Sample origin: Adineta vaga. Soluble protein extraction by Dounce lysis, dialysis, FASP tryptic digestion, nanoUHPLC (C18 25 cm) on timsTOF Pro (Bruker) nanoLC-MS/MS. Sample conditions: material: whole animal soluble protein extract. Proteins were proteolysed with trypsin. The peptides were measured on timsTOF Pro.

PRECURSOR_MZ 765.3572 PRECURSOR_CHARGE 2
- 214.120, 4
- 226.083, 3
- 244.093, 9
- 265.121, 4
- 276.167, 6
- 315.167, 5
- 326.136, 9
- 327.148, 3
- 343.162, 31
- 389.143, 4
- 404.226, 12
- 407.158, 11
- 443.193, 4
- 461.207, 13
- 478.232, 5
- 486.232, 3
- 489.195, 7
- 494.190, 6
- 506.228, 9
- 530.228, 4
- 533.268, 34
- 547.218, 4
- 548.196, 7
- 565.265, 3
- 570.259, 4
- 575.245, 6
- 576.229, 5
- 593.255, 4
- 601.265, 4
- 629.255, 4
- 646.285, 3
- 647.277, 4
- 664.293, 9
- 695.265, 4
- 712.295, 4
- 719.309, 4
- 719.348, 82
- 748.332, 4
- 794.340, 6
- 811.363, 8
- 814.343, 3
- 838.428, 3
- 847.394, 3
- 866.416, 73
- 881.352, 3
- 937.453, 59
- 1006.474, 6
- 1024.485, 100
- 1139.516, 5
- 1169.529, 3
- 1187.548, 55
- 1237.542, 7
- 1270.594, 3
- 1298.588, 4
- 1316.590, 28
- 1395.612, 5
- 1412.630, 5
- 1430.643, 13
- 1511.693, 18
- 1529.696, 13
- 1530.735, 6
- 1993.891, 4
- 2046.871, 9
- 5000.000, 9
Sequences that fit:
  VNEYSAFWEQTR, 0.99
Formula: C69H96N18O22
Error: +3.4 ppm
Share of listed intensity explained: 81%
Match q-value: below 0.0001
Neutral mass: 1528.700 Da
Stretches of unproven order: T11-R12
Labelled peaks: 214.120 is b2 | 226.083 is internal NE-H2O | 244.093 is internal NE | 276.167 is y2 | 315.167 is a3 | 326.136 is b3-NH3 | 343.162 is b3 | 389.143 is internal NEY-H2O | 404.226 is y3 | 407.158 is internal NEY | 478.232 is a4 | 489.195 is b4-NH3 | 494.190 is internal NEYS | 506.228 is b4 | 533.268 is y4 | 565.265 is a5 | 575.245 is b5-H2O | 576.229 is b5-NH3 | 593.255 is b5 | 646.285 is b6-H2O | 664.293 is b6 | 719.348 is y5 | 794.340 is b7-NH3 | 811.363 is b7 | 866.416 is y6 | 937.453 is y7 | 1006.474 is y8-H2O | 1024.485 is y8 | 1169.529 is y9-H2O | 1187.548 is y9 | 1298.588 is y10-H2O | 1316.590 is y10 | 1412.630 is y11-H2O | 1430.643 is y11 | 1529.696 is p